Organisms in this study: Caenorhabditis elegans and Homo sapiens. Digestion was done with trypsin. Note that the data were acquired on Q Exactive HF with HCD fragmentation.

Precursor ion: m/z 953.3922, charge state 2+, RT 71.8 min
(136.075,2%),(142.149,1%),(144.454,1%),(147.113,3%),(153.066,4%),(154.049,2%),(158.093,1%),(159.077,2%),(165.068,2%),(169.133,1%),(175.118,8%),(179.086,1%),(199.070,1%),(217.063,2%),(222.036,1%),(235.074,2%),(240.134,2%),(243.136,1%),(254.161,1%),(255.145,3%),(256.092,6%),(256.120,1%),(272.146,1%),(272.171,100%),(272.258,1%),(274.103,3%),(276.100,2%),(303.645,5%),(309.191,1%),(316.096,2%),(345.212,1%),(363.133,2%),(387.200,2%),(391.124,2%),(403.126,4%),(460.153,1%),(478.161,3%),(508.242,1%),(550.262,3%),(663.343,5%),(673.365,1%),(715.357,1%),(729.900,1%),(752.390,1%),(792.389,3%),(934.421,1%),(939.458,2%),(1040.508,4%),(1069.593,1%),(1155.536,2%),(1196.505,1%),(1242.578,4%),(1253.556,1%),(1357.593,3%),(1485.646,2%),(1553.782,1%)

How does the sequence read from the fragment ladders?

With m/z 953.3922 and charge 2+, the precursor has a neutral mass of 1904.770 Da.

Series: y; read from: C-terminus; start: water plus a proton (19.018):
y1 175.118: +156.100 = R
y2 272.171: +97.053 = P
y3 387.200: +115.029 = D
y4 550.262: +163.062 = Y
y5 663.343: +113.081 = L/I
y6 792.389: +129.046 = E
y7 939.458: +147.069 = F
y8 1040.508: +101.050 = T
y9 1155.536: +115.028 = D
y10 1242.578: +87.042 = S
y11 1357.593: +115.015 = D
y12 1485.646: +128.053 = Q
Gap between the last y ion and the whole peptide (MH+): 420.13 = residues left unassigned

Putting the steps together: <gap 420.13>QDSDTFELYDPR. This is not a full sequence. Each L may be isoleucine.

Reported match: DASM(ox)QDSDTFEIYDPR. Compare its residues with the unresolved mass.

420.13: DASM(ox), 420.131 by calculation
The whole peptide comes to 1904.773 Da, against 1904.770 measured.

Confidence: 0.99
Peaks accounted for:
136.075	immonium Y
158.093	y1-NH3
159.077	a2
175.118	y1
217.063	internal-SM(ox)-H2O
235.074	internal-SM(ox)
243.136	internal-EI
254.161	y2-H2O
255.145	y2-NH3
256.092	b3-H2O
272.171	y2
274.103	b3
276.100	internal-M(ox)Q
363.133	internal-SM(ox)Q
387.200	y3
403.126	b4-H2O
478.161	internal-SM(ox)QD
550.262	y4
663.343	y5
792.389	y6
939.458	y7
1040.508	y8
1155.536	y9
1242.578	y10
1357.593	y11
1485.646	y12